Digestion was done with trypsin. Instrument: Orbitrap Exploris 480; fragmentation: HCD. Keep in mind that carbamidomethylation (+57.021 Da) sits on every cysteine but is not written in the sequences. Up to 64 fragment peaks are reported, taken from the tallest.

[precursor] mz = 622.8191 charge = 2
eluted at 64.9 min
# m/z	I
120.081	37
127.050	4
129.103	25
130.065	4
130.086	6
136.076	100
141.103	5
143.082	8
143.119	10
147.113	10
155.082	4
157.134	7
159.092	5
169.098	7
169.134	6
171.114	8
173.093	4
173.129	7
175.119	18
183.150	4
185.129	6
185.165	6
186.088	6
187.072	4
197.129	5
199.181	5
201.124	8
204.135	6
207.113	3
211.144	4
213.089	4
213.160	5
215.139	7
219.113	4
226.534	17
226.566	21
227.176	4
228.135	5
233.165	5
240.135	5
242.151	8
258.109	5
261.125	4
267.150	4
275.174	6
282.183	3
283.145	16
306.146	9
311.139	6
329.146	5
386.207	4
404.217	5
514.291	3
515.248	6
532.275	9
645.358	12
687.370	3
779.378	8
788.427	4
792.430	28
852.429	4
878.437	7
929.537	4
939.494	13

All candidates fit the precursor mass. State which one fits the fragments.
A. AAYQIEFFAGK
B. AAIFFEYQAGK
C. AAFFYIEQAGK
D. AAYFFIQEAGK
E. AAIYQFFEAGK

D fits best. Matches (b and y ions) = 6 for A, 4 for B, 6 for C, 10 for D and 5 for E.

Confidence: 99%
Labelled peaks:
* 120.081 = Imm-F
* 129.103 = y1-H2O
* 130.086 = y1-NH3
* 136.076 = Imm-Y
* 143.082 = b2
* 147.113 = y1
* 204.135 = y2
* 242.151 = internal IQ
* 258.109 = internal QE
* 275.174 = y3
* 283.145 = internal YF-CO
* 306.146 = b3
* 311.139 = internal YF
* 329.146 = internal QEA
* 386.207 = y4-H2O
* 404.217 = y4
* 515.248 = y5-NH3
* 532.275 = y5
* 645.358 = y6
* 792.430 = y7
* 939.494 = y8